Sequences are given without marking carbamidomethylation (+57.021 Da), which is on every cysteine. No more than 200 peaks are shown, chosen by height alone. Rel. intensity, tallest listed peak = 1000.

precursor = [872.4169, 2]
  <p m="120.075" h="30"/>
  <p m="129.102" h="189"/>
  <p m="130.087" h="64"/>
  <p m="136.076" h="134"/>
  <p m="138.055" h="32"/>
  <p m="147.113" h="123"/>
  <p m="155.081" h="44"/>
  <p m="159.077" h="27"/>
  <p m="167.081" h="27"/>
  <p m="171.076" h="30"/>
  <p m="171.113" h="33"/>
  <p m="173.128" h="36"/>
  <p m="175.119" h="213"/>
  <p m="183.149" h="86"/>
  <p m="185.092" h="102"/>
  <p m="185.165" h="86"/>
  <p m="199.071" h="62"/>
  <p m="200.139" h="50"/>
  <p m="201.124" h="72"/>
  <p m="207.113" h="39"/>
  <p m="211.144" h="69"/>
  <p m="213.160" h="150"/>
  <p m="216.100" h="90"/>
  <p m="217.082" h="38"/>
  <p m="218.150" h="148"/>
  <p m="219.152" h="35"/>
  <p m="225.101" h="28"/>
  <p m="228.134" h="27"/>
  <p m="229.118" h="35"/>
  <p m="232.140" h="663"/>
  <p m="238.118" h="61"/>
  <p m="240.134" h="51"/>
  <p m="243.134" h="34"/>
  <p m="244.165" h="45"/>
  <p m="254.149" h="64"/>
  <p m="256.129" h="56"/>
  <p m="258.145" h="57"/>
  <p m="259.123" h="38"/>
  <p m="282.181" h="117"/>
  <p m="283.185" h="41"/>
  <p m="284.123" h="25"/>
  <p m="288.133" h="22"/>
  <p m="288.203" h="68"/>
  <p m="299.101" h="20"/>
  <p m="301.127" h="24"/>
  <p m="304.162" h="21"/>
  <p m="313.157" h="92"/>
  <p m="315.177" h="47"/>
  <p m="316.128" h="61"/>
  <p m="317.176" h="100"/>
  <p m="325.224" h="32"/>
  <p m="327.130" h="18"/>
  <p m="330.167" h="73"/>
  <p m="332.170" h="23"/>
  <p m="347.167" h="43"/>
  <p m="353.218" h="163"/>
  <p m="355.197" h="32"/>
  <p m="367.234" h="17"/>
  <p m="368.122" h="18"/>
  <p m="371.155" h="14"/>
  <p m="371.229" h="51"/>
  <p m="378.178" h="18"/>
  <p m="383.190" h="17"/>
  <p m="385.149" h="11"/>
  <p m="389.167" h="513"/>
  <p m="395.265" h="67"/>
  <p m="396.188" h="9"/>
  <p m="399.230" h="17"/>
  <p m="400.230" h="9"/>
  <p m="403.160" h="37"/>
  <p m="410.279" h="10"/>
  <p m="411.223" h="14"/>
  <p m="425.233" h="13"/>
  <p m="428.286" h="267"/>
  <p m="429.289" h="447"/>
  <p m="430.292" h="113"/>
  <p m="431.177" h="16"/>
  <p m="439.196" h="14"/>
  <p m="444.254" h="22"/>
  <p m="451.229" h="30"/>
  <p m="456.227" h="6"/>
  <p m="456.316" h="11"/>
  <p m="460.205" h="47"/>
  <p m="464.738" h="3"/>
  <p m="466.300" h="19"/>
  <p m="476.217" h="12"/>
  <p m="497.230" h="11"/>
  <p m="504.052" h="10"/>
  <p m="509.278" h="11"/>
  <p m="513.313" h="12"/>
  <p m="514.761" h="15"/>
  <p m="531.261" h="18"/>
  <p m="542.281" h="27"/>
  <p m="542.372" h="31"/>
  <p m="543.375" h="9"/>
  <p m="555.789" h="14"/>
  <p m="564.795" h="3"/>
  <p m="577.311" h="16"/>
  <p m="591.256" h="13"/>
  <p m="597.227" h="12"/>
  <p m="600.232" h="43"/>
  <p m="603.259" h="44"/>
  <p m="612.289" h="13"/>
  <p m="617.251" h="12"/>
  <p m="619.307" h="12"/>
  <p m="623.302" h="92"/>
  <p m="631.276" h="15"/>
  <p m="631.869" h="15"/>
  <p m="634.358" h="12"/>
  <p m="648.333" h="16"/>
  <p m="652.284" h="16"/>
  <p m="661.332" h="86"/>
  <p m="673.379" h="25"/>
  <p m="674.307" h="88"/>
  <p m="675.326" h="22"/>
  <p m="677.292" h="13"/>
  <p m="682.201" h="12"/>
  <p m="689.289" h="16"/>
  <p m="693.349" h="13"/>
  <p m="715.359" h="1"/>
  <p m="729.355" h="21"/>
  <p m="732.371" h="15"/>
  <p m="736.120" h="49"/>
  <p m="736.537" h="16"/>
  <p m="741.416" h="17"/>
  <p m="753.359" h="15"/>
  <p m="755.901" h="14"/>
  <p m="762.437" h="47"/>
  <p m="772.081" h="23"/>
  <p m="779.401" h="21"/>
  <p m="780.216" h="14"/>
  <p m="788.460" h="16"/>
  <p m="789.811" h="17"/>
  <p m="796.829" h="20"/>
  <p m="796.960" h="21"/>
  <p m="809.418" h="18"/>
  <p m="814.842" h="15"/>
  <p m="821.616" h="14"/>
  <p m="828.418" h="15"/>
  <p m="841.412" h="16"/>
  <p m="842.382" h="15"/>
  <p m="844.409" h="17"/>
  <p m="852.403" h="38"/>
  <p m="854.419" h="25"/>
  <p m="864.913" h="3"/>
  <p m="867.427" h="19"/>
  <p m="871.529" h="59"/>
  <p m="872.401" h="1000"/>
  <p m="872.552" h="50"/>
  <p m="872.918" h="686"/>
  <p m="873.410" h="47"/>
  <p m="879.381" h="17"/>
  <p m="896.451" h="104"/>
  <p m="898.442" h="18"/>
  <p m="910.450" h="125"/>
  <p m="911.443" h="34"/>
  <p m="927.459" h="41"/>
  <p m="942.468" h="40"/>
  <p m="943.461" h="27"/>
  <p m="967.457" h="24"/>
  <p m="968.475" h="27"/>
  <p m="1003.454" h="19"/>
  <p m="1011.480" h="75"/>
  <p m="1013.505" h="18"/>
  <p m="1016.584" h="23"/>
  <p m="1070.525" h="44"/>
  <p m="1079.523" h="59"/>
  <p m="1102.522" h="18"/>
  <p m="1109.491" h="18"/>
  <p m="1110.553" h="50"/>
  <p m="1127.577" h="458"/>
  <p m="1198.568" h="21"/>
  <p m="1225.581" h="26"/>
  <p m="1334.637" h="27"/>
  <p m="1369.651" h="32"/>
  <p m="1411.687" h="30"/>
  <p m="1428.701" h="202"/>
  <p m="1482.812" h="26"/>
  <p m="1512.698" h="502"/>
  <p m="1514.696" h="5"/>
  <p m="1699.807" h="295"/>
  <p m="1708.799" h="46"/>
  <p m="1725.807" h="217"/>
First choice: WESVDVTPRPTEDGR
Certainty: confident
Molecular formula: C74H114N22O27; Calculated monoisotopic mass: 1742.8224 Da; Share of listed intensity explained: 22%; Backbone bonds with an ion: 9 of 14; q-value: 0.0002; Organism: Schistosoma mansoni; Order not fixed by the main ion series: W1-E2, V4-D5, P8-R9, P10-E12
Annotation: 175.119 y1+, 232.140 y2+, 288.133 a2+, 316.128 b2+, 347.167 y3+, 385.149 b3-H2O+, 403.160 b3+, 431.177 internal-ESVD, 514.761 y9++, 617.251 b5+, 674.307 y6+, 927.459 y8+, 1011.480 y9-NH3+, 1070.525 b9+, 1110.553 y10-NH3+, 1127.577 y10+, 1225.581 y11-NH3+, 1411.687 y13-NH3+, 1428.701 y13+, 1512.698 b13+

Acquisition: Source species: Schistosoma mansoni. The sample: material: male head; time: adult, 45 days after mouse infection; sex: male. Enzyme: trypsin.